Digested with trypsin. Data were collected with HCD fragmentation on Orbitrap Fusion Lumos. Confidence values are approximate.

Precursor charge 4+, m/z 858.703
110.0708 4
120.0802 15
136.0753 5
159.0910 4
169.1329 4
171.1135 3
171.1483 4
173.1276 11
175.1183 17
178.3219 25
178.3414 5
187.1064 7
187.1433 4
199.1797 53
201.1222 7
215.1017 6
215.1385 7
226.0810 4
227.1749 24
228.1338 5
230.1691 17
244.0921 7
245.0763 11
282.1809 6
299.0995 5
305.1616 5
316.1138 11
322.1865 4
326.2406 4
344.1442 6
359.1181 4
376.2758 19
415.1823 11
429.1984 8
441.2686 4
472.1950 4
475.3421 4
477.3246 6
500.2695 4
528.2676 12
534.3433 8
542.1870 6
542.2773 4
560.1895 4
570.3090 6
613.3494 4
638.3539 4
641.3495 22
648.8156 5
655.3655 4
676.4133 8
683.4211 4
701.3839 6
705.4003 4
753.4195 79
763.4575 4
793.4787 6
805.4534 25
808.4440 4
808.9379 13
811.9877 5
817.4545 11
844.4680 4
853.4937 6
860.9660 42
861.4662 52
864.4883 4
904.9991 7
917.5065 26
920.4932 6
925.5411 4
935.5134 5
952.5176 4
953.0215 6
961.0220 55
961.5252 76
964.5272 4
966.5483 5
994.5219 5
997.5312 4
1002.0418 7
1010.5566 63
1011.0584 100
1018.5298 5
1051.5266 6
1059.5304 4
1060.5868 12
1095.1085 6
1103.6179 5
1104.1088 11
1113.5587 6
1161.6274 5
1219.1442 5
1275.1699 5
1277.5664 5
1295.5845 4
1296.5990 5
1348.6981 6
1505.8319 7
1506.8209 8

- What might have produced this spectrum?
  LIVDEAINEDNSVVSLSQPK[+229.1629]MDELQLFR
Certainty: 0.99

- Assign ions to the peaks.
  m/z 120.0802: F immonium
m/z 173.1276: int SL-CO
m/z 175.1183: y1
m/z 187.1064: int SV
m/z 199.1797: a2
m/z 201.1222: int SL
m/z 215.1017: int VD
m/z 226.0810: int NE-H2O
m/z 227.1749: b2
m/z 228.1338: int IN
m/z 230.1691: whole tag
m/z 244.0921: int NE
m/z 245.0763: int DE
m/z 305.1616: y2-NH3
m/z 316.1138: int DEA
m/z 322.1865: y2
m/z 326.2406: b3
m/z 344.1442: int VDE
m/z 359.1181: int NED
m/z 415.1823: int VDEA
m/z 429.1984: int DEAI
m/z 441.2686: b4
m/z 570.3090: b5
m/z 641.3495: b6
m/z 676.4133: y5
m/z 701.3839: int PK[+229.1629]MD
m/z 753.4195: y10 2+
m/z 805.4534: y6
m/z 808.4440: y11-H2O 2+
m/z 808.9379: y11-NH3 2+
m/z 817.4545: y11 2+
m/z 860.9660: y12 2+
m/z 861.4662: y12 2+ 13C
m/z 917.5065: y13 2+
m/z 920.4932: y7
m/z 952.5176: y14-NH3 2+
m/z 953.0215: y14-NH3 2+ 13C
m/z 961.0220: y14 2+
m/z 961.5252: y14 2+ 13C
m/z 1002.0418: y15-NH3 2+
m/z 1010.5566: y15 2+
m/z 1011.0584: y15 2+ 13C
m/z 1051.5266: y8
m/z 1103.6179: y17 2+
m/z 1296.5990: b12-NH3
m/z 1505.8319: y10

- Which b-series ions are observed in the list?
  b2, b3, b4, b5 and b6.

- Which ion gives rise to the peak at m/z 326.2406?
  At m/z 326.2406 the ion is b3, which denotes the first 3 residues (LIV), charge 1+.

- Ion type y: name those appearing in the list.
  y1, y2, y5, y6, y7, y8, y10, y11, y12, y13, y14, y15 and y17.

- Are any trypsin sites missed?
  It contains 1, located after K20.